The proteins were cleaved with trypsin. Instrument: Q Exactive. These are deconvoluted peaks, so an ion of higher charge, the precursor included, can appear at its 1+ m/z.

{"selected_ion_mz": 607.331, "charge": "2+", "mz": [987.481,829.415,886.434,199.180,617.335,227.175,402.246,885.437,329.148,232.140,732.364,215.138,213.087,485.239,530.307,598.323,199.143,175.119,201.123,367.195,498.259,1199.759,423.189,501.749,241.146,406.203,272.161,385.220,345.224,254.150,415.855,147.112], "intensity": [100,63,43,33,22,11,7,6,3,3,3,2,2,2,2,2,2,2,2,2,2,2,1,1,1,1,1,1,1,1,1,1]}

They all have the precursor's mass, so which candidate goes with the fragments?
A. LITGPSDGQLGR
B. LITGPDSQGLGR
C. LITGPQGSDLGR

Candidate B. The counts of b and y ions that match are 9 for A, 11 for B and 8 for C.

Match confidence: very high
Fragment ions:
m/z 175.119: y1
m/z 199.180: a2
m/z 213.087: internal PD
m/z 215.138: internal IT
m/z 227.175: b2
m/z 232.140: y2
m/z 254.150: internal ITG-H2O
m/z 272.161: internal ITG
m/z 345.224: y3
m/z 385.220: y4-NH3
m/z 402.246: y4
m/z 406.203: y8-H2O^2
m/z 485.239: y10-H2O^2
m/z 530.307: y5
m/z 598.323: parent-H2O^2
m/z 617.335: y6
m/z 732.364: y7
m/z 829.415: y8
m/z 886.434: y9
m/z 987.481: y10